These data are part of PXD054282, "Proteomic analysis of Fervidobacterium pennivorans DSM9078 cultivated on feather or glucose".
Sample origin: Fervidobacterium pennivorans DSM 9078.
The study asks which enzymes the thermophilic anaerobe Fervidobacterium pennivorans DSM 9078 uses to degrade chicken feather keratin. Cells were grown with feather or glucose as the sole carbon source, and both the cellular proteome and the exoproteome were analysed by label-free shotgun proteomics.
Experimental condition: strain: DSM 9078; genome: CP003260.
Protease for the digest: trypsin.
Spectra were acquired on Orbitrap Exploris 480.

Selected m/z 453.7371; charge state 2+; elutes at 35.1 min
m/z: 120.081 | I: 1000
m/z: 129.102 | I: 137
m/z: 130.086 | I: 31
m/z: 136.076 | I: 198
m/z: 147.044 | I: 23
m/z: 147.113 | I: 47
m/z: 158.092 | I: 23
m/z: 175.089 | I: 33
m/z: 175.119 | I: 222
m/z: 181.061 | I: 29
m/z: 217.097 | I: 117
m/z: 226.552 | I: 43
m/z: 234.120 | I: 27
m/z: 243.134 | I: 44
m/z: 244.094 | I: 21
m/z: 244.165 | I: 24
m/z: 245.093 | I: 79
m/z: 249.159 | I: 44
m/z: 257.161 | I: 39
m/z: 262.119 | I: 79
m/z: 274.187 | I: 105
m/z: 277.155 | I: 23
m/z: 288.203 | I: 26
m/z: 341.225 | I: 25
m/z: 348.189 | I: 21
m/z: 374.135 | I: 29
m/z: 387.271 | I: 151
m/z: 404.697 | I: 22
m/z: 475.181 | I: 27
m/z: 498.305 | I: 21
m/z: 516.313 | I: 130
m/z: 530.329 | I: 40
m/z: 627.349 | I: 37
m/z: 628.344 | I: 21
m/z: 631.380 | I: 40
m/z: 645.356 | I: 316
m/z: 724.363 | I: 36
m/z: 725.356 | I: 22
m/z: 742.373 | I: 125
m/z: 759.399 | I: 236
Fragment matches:
y1: 175.119
y2: 274.187
y3: 387.271
y4: 516.313
y5: 645.356
y6: 759.399
b2: 262.119
y1-NH3: 158.092
y2-NH3: 257.161
y4-H2O: 498.305
y5-H2O: 627.349
y6-NH3: 742.373
b2-NH3: 245.093
b3-NH3: 374.135
a2: 234.120
int. EI: 243.134
int. NE: 244.094
imm(F): 120.081
Leading candidate: FNEEIVR, firm
PTMs: none
Error: -1.1 ppm
Matched intensity: 72%
Cleavages seen: 6 of 6
Precursor neutral mass: 905.460 Da
Order not shown by the fragments: none